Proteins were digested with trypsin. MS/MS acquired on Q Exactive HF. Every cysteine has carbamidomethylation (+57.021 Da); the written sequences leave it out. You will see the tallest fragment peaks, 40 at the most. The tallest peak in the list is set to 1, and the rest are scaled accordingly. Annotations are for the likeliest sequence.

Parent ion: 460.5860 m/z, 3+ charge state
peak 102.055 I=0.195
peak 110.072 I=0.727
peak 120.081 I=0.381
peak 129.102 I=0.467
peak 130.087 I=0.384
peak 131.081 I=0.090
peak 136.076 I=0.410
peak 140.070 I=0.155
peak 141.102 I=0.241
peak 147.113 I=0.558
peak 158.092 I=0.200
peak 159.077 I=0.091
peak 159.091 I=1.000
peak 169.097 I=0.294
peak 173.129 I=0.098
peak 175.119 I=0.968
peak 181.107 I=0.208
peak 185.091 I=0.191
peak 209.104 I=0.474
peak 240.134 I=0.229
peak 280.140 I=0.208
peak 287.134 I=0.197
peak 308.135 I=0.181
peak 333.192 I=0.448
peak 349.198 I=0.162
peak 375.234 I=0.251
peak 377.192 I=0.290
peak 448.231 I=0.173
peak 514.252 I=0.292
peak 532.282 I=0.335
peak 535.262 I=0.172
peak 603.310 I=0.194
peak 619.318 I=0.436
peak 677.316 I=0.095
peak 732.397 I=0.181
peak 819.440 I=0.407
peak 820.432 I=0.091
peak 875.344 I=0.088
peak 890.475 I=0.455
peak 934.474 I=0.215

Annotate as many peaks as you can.
y1 +K 147.113, y2 +W 333.192, y5 +AGA 532.282, y6 +S 619.318, y7 +L 732.397, y8 +S 819.440, y9 +A 890.475, y1-H2O 129.102, y1-NH3 130.087, int AS-CO 131.081, int PA-CO 141.102, int AS 159.077, int PA 169.097, int AH-CO 181.107, int AH 209.104, int PAA 240.134, int AAH 280.140, int SAGA 287.134, int PAAH 377.192, int PAAHA 448.231, int PAAHAS 535.262, imm H 110.072, imm W 159.091

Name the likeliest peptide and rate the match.
IPAAHASLSAGAWK - 95%; alternatively IPAAHASLASGAWK - 5%

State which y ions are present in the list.
y1, y2, y5, y6, y7, y8 and y9.

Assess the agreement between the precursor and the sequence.
Against the calculated m/z of 460.5859, the error is +0.3 ppm.